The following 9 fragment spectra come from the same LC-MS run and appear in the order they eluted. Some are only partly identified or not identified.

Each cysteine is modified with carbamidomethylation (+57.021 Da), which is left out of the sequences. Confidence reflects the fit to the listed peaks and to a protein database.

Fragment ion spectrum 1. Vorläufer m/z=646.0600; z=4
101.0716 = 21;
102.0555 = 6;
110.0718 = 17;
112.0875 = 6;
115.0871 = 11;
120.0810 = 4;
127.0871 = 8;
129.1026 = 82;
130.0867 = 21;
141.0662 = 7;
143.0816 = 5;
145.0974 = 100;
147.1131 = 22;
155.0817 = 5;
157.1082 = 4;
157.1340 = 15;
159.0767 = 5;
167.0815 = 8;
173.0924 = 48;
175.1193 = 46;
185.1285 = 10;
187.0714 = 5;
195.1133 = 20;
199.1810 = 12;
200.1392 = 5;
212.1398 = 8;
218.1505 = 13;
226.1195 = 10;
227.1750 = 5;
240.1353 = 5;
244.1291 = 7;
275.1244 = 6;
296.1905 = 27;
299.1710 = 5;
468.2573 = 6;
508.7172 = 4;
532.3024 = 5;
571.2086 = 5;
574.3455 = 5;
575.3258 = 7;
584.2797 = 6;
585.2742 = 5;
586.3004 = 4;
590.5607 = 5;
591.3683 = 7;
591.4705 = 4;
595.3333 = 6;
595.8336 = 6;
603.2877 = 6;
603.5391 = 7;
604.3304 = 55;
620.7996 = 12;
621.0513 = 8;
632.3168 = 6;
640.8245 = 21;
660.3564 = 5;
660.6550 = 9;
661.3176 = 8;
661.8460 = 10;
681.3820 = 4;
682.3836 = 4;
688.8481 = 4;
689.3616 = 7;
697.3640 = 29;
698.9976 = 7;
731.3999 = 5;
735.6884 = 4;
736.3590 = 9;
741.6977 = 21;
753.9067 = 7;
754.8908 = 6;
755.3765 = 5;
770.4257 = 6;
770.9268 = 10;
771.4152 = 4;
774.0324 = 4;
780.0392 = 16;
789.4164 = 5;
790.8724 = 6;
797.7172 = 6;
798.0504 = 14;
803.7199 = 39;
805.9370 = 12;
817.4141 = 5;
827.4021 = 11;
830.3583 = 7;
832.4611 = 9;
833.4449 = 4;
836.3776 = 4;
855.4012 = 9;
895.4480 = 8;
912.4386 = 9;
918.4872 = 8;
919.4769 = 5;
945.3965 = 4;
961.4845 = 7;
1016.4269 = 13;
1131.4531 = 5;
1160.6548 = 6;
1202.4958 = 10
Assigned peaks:
175.1193: y1
591.3683: y4
296.1905: y4++
468.2573: y7++
532.3024: y8++
604.3304: y10++
661.8460: y11++
697.3640: y12++
912.4386: y16++
660.6550: y17+++
698.9976: y18+++
741.6977: y19+++
780.0392: y20+++
803.7199: y21+++
827.4021: y22+++
620.7996: y22++++
173.0924: b2
244.1291: b3
157.1082: y1-H2O
574.3455: y4-NH3
918.4872: y7-NH3
595.3333: y10-H2O++
688.8481: y12-NH3++
155.0817: b2-H2O
226.1195: b3-H2O
145.0974: a2
115.0871: int AA-CO
143.0816: int AA
159.0767: int AD-CO
187.0714: int AD
101.0716: immonium Q
102.0555: immonium E
112.0875: immonium R-NH3
120.0810: immonium F
595.8336: y10-H2O++ isotope
621.0513: y22++++ isotope
Candidate: TAADKDRGEEDADGSKTQDLFRR
Match confidence: near certain
Error: -2.1 ppm
Bonds covered: 14 of 22

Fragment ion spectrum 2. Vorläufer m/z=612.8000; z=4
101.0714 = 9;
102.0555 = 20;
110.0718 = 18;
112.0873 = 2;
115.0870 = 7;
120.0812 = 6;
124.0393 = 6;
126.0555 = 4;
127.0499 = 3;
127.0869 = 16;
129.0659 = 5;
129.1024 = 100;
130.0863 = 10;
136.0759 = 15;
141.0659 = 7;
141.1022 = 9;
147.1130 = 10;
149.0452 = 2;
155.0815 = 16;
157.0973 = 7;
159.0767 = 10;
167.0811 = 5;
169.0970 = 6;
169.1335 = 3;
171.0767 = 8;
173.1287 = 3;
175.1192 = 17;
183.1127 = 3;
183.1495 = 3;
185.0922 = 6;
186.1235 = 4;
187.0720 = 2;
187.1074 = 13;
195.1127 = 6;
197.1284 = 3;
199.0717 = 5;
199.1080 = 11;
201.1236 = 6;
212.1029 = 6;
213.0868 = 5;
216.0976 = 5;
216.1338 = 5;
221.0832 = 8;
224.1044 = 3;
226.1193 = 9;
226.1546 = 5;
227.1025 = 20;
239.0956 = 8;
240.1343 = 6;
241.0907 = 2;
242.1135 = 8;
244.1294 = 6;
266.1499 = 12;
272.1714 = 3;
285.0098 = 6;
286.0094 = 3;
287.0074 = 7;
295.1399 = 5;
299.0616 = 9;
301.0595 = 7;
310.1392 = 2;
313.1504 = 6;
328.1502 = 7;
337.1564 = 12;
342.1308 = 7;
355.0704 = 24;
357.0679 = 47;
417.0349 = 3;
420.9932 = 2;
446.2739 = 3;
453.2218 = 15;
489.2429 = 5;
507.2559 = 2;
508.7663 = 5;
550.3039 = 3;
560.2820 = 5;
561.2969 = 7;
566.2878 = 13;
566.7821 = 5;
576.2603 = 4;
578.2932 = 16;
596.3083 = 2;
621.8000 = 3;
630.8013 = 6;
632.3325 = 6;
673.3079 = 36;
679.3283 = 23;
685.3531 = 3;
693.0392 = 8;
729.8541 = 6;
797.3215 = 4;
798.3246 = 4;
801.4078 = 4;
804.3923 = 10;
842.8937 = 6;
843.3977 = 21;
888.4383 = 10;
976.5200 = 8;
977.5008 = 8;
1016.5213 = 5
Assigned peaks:
175.1192: y1
272.1714: y2
576.2603: y5
673.3079: y6
337.1564: y6++
801.4078: y7
888.4383: y8
1016.5213: y9
508.7663: y9++
566.2878: y10++
630.8013: y11++
679.3283: y12++
453.2218: y12+++
729.8541: y13++
842.8937: y15++
187.1074: b2
328.1502: y6-H2O++
621.8000: y11-H2O++
169.0970: b2-H2O
266.1499: b3-H2O
216.0976: int GSA
224.1044: int PGS-H2O
226.1193: int APG
242.1135: int PGS
313.1504: int APGS
342.1308: int PED
507.2559: int PPAPGS
685.3531: int PEDKSK
102.0555: immonium E
112.0873: immonium R-NH3
Candidate: VSPPAPGSAPETPEDKSKPCGSPR
Match confidence: near certain
Error: -1.7 ppm
Bonds covered: 13 of 23

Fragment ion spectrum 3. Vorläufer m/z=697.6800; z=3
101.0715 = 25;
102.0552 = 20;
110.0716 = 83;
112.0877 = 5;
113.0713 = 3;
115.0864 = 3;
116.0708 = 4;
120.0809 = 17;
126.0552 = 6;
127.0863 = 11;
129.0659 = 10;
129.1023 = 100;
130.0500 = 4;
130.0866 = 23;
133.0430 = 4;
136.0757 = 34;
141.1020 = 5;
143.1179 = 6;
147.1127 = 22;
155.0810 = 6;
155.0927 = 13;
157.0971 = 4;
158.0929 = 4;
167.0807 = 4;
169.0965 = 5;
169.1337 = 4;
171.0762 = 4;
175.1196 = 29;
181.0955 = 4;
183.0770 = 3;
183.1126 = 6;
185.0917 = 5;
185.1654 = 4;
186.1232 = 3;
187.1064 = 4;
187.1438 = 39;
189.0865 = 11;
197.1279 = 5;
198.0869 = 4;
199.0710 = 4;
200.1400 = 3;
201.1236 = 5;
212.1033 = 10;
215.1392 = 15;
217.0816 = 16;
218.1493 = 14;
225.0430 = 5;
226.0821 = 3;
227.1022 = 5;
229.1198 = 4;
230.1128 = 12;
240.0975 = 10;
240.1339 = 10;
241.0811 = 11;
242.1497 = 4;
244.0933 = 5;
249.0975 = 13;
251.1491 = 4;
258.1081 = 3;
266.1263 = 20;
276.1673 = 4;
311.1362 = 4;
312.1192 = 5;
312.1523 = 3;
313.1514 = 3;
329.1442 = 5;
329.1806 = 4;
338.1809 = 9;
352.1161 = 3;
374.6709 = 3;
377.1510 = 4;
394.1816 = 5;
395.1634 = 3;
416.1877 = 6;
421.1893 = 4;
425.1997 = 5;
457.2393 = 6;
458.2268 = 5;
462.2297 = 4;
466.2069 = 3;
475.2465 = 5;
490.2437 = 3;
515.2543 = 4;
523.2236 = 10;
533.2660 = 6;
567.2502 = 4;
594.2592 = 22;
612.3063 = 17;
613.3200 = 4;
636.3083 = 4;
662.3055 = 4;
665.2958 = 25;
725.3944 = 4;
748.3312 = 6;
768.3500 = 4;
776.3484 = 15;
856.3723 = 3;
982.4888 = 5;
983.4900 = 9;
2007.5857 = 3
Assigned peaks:
147.1127: y1
218.1493: y2
475.2465: y4
612.3063: y5
725.3944: y6
982.4888: y8
266.1263: b2
394.1816: b3
523.2236: b4
594.2592: b5
665.2958: b6
129.1023: y1-H2O
130.0866: y1-NH3
200.1400: y2-H2O
201.1236: y2-NH3
329.1806: y3-H2O
457.2393: y4-H2O
458.2268: y4-NH3
229.1198: y4-H2O++
249.0975: b2-NH3
377.1510: b3-NH3
748.3312: b7-H2O
374.6709: b7-H2O++
425.1997: b8-H2O++
311.1362: int QEA-H2O
329.1442: int QEA
395.1634: int HQE
101.0715: immonium Q
102.0552: immonium E
110.0716: immonium H
983.4900: y8 isotope
Candidate: HQQEAATTQLEQLHQEAK via the M+1 peak
Match confidence: very likely
Bonds covered: 11 of 17

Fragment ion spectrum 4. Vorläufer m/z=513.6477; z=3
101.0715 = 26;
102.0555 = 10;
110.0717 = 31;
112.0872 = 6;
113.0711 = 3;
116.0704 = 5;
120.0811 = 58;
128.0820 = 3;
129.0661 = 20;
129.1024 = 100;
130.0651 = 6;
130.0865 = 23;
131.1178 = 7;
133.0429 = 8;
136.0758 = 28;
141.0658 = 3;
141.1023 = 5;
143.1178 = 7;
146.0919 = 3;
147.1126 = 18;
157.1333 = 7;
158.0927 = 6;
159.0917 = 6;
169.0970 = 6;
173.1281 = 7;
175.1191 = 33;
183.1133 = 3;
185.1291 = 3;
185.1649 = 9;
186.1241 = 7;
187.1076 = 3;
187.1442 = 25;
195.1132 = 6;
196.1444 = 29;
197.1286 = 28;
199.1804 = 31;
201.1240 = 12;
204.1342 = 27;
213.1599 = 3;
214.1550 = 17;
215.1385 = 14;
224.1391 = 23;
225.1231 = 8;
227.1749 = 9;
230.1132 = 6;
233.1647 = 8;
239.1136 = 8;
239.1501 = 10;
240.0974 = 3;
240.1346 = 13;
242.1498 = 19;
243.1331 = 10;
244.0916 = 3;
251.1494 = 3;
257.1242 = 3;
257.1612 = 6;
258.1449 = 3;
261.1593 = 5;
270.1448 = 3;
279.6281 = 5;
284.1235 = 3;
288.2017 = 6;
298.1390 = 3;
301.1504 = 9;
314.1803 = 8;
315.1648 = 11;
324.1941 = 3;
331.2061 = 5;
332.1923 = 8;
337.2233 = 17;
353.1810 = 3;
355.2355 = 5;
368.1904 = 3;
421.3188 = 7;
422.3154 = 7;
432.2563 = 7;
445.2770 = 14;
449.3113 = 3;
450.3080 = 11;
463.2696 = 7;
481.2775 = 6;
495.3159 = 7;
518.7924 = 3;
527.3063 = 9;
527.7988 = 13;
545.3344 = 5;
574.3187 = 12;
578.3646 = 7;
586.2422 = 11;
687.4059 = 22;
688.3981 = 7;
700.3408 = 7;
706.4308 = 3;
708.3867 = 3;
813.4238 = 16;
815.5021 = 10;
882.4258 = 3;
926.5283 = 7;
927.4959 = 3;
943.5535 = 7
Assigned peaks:
147.1126: y1
204.1342: y2
332.1923: y3
445.2770: y4
574.3187: y5
687.4059: y6
815.5021: y7
943.5535: y8
242.1498: b2
355.2355: b3
129.1024: y1-H2O
130.0865: y1-NH3
186.1241: y2-H2O
187.1076: y2-NH3
314.1803: y3-H2O
315.1648: y3-NH3
926.5283: y8-NH3
527.3063: y9-H2O++
527.7988: y9-NH3++
224.1391: b2-H2O
225.1231: b2-NH3
337.2233: b3-H2O
450.3080: b4-H2O
578.3646: b5-H2O
706.4308: b6-H2O
688.3981: b12-NH3++
101.0715: a1
214.1550: a2
102.0555: immonium E
Candidate: QLLIQQKLELQGK
Match confidence: near certain
Error: +1.4 ppm
Bonds covered: 10 of 12

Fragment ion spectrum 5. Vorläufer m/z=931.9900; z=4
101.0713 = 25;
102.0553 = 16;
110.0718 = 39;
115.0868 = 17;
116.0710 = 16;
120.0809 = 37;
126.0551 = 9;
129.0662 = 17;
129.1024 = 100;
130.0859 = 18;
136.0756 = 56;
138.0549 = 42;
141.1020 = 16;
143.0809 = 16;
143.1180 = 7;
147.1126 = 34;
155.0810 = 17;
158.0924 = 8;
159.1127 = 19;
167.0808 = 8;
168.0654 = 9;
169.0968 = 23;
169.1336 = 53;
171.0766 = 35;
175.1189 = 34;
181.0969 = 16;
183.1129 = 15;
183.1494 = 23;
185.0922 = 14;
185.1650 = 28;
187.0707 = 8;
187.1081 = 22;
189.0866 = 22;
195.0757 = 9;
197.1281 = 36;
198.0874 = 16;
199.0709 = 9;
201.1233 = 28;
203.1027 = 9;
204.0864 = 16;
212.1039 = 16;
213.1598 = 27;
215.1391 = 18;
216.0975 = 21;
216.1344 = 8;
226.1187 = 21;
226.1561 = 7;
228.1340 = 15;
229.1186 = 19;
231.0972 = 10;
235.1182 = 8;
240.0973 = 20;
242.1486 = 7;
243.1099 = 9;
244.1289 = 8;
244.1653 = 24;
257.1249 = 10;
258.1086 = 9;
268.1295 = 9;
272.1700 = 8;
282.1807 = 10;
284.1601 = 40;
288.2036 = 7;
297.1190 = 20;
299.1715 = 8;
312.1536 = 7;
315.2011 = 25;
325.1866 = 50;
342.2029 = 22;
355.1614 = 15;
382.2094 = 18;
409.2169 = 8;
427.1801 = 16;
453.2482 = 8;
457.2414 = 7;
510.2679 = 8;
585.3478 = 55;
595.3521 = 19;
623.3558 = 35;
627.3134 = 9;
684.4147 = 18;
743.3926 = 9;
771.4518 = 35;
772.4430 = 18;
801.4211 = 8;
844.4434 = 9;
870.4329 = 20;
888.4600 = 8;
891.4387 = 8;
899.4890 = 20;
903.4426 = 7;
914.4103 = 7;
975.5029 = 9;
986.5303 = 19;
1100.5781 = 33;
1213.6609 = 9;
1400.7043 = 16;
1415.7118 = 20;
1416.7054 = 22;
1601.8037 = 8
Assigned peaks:
147.1126: y1
244.1653: y2
585.3478: y6
684.4147: y7
771.4518: y8
899.4890: y9
986.5303: y10
1100.5781: y11
1213.6609: y12
1415.7118: y14
1601.8037: y16
801.4211: y16++
1400.7043: y27++
189.0866: b2
129.1024: y1-H2O
130.0859: y1-NH3
226.1561: y2-H2O
171.0766: b2-H2O
284.1601: b3-H2O
226.1187: int SVG-H2O
244.1289: int SVG
325.1866: int PVQ
457.2414: int ITNQ
101.0713: immonium Q
102.0553: immonium E
1416.7054: y14 isotope
Candidate: STIPVQQ(+0.98)GLPTSKSEITNQLSVSDINSQSVGGARPK
Match confidence: long shot
Alternative assignments: STIPVQ(+0.98)QGLPTSKSEITNQLSVSDINSQSVGGARPK (long shot); STIPVQQGLPTSKSEITN(+0.98)QLSVSDINSQSVGGARPK (long shot); STIPVQQGLPTSKSEITNQ(+0.98)LSVSDINSQSVGGARPK (long shot)
The fragments leave the site open.

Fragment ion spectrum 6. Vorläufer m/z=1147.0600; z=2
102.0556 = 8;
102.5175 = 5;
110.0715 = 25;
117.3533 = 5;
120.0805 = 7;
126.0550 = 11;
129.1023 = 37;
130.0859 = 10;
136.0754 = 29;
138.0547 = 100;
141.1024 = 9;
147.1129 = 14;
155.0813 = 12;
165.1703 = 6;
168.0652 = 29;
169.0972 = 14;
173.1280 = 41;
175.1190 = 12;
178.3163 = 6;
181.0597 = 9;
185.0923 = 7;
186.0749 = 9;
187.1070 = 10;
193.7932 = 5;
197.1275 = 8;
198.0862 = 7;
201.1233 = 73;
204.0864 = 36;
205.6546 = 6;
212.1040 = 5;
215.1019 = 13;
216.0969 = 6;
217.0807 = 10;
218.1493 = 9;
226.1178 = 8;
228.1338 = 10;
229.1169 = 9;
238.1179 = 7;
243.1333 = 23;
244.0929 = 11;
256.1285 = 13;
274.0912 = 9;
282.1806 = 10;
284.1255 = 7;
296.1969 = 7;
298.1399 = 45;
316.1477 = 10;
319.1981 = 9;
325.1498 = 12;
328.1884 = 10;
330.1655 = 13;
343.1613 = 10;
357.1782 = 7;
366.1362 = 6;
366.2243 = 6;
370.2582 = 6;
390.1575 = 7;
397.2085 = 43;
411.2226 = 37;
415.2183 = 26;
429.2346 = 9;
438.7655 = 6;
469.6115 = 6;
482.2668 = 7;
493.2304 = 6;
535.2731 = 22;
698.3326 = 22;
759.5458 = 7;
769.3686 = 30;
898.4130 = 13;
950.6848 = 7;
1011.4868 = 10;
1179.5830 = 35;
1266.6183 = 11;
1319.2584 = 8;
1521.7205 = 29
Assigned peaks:
147.1129: y1
218.1493: y2
319.1981: y3
535.2731: y5
698.3326: y6
769.3686: y7
898.4130: y8
1011.4868: y9
1179.5830: y11
1266.6183: y12
1521.7205: y15
215.1019: b2
328.1884: b3
415.2183: b4
129.1023: y1-H2O
130.0859: y1-NH3
201.1233: y2-NH3
397.2085: b4-H2O
187.1070: a2
238.1179: int PGT-H2O
256.1285: int PGT
282.1806: int PAL
298.1399: int DIS-H2O
316.1477: int DIS
330.1655: int SLE
343.1613: int PGTS
357.1782: int TSPA
411.2226: int PALE
429.2346: int DISL
102.0556: immonium E
136.0754: immonium Y
Candidate: VDISLEN(+0.98)PGTSPALEAYSETAK
Match confidence: very likely
Alternative assignments: VDISLENPGTSPALEAYSETAK via the M+1 peak (long shot)
The 1 Da shift has two readings: isotope or deamidation.
Error: +2.0 ppm
Bonds covered: 14 of 21

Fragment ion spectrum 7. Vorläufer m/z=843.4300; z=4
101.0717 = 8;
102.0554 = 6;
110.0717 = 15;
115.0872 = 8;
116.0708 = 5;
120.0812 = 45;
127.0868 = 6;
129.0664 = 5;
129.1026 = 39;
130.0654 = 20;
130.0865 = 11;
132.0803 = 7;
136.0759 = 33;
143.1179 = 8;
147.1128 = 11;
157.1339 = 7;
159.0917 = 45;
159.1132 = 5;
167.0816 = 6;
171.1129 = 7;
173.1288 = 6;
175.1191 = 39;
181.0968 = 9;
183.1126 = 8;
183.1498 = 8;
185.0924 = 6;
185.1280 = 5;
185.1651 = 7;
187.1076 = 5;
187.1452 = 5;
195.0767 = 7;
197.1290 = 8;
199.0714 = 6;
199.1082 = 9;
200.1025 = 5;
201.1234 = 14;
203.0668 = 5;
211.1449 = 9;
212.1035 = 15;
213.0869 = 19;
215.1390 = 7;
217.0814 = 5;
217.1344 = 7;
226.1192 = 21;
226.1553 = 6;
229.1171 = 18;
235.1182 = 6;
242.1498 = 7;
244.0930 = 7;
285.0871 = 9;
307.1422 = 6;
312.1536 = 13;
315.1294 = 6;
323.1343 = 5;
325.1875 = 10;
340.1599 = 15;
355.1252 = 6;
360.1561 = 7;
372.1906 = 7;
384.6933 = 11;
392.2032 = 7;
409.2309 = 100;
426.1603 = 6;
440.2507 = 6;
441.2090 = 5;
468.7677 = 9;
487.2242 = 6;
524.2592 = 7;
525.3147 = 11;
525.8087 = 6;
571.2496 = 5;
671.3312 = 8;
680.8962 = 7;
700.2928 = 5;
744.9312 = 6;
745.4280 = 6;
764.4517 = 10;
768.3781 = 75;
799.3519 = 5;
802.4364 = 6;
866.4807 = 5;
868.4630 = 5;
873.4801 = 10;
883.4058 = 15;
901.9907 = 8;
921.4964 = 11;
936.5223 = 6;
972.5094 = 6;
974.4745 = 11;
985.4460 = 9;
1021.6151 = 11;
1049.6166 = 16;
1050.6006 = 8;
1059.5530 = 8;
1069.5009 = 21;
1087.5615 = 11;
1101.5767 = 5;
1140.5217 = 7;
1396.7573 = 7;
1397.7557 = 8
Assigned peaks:
175.1191: y1
409.2309: y3
524.2592: y4
671.3312: y5
768.3781: y6
384.6933: y6++
883.4058: y7
1069.5009: y8
1140.5217: y9
226.1553: b2
764.4517: b7
936.5223: b9
468.7677: b9++
1049.6166: b10
525.3147: b10++
680.8962: b13++
744.9312: b14++
802.4364: b15++
866.4807: b17++
901.9907: b18++
1059.5530: b21++
868.4630: b25+++
392.2032: y3-NH3
1021.6151: a10
129.0664: int GA
143.1179: int AV-CO
157.1339: int AL-CO
171.1129: int AV
173.1288: int VT-CO
181.0968: int PT-H2O
183.1126: int VT-H2O
183.1498: int LP-CO
185.0924: int PD-CO
185.1280: int AL
187.1452: int TL-CO
197.1290: int TL-H2O
199.0714: int DT-H2O
199.1082: int PT
200.1025: int GAA
201.1234: int VT
211.1449: int LP
213.0869: int PD
215.1390: int TL
217.0814: int DT
229.1171: int DL
235.1182: int PH
242.1498: int LQ
244.0930: int QN(+0.98)
315.1294: int N(+0.98)GAA
360.1561: int DPF
440.2507: int PTLQ
101.0717: immonium Q
110.0717: immonium H
120.0812: immonium F
159.0917: immonium W
745.4280: b14++ isotope
Candidate: KPGRLPDTALPTLQN(+0.98)GAAVTDLAWDPFDPHR
Match confidence: very likely
Error: -5.8 ppm
Bonds covered: 18 of 30

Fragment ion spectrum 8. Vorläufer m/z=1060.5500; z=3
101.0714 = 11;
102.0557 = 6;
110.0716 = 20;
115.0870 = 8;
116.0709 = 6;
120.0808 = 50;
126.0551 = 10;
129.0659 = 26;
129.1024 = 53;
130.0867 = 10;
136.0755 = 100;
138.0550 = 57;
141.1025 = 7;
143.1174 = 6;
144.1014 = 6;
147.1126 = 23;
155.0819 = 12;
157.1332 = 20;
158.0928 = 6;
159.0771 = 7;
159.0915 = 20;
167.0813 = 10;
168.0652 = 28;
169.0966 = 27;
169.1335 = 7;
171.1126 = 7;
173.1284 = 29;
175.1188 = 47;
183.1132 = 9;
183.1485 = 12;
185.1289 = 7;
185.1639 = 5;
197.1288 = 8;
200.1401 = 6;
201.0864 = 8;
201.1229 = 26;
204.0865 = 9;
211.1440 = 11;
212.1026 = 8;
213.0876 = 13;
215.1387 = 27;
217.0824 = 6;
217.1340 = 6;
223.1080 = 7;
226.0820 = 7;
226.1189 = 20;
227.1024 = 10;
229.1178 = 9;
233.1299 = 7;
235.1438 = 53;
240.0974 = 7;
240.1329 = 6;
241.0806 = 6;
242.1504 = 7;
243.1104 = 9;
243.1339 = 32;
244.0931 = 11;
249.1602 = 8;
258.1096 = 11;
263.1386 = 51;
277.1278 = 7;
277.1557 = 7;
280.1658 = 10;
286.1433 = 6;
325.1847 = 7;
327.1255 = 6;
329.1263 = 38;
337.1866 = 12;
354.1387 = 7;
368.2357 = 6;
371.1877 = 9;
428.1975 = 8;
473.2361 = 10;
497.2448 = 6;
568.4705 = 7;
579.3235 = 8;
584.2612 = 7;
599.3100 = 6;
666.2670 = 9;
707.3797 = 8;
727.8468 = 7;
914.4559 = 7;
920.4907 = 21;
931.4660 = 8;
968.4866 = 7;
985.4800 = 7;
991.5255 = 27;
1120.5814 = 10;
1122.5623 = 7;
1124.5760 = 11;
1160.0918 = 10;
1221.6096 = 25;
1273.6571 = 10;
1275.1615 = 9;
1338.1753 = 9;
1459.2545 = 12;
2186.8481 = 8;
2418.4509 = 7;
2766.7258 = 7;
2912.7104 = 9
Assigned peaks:
175.1188: y1
579.3235: y5
707.3797: y6
920.4907: y8
991.5255: y9
1120.5814: y10
1221.6096: y11
1124.5760: y20++
1160.0918: y21++
1273.6571: y23++
263.1386: b2
158.0928: y1-NH3
914.4559: b8-NH3
235.1438: a2
242.1504: int AAV
101.0714: immonium Q
102.0557: immonium E
136.0755: immonium Y
Candidate: VYLEQNLAAQDRVLCALTEANVQYAAVR via the M+1 peak
Match confidence: likely
Alternative assignments: VYLEQ(+0.98)NLAAQDRVLCALTEANVQYAAVR (long shot)
The 1 Da shift has two readings: isotope or deamidation.

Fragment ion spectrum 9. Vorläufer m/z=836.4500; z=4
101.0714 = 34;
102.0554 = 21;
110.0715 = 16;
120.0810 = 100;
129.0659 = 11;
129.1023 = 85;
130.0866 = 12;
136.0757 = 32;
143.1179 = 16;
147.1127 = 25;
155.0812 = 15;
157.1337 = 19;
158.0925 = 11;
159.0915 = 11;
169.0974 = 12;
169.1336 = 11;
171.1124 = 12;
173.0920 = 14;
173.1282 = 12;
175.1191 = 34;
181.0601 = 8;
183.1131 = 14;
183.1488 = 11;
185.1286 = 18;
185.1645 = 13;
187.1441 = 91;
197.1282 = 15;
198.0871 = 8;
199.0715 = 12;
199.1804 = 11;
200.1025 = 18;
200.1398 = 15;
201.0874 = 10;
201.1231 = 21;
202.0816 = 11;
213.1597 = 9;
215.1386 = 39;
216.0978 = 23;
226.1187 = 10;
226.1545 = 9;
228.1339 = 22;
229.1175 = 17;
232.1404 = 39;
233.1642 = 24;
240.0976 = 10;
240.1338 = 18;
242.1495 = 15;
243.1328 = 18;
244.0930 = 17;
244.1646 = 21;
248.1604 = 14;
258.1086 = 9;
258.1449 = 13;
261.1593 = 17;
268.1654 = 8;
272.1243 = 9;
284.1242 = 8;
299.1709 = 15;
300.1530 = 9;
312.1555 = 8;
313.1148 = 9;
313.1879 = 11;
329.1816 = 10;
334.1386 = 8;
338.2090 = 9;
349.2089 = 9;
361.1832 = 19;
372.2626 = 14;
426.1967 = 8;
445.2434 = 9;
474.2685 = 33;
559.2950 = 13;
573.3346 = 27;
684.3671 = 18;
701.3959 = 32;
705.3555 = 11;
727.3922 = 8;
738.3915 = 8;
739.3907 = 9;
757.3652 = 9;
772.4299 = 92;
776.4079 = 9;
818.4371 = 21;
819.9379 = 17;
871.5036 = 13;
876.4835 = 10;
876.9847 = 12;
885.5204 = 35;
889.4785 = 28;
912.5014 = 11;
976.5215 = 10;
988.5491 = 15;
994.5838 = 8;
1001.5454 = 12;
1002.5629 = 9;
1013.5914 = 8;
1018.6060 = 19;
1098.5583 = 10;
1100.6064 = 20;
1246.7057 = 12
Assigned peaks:
175.1191: y1
232.1404: y2
361.1832: y3
474.2685: y4
573.3346: y5
701.3959: y6
772.4299: y7
885.5204: y8
1100.6064: y10
173.0920: b2
705.3555: b6
818.4371: b7
889.4785: b8
445.2434: b8++
988.5491: b9
559.2950: b10++
158.0925: y1-NH3
684.3671: y6-NH3
155.0812: b2-H2O
284.1242: b3-H2O
299.1709: int QGL
300.1530: int AVE
313.1879: int QLA
329.1816: int LQS
101.0714: immonium Q
102.0554: immonium E
120.0810: immonium F
Candidate: ATEKFQLAVEALEQEKQGLQSQIAQVLEGR via the M+1 peak
Match confidence: very likely
Bonds covered: 15 of 29

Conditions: Species sampled: Homo sapiens. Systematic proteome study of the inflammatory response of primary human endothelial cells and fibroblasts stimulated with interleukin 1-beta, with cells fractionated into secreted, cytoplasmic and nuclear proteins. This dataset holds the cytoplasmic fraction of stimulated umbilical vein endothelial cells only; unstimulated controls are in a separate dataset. The sample: strain: HUVEC (primary human umbilical vein endothelial cells); material: endothelial cells; treatment: interleukin 1-beta; extract: cytoplasmic fraction; method: Q Exactive, data-dependent acquisition, label-free. Proteins were cut into peptides with trypsin. Method used for fragmentation: HCD.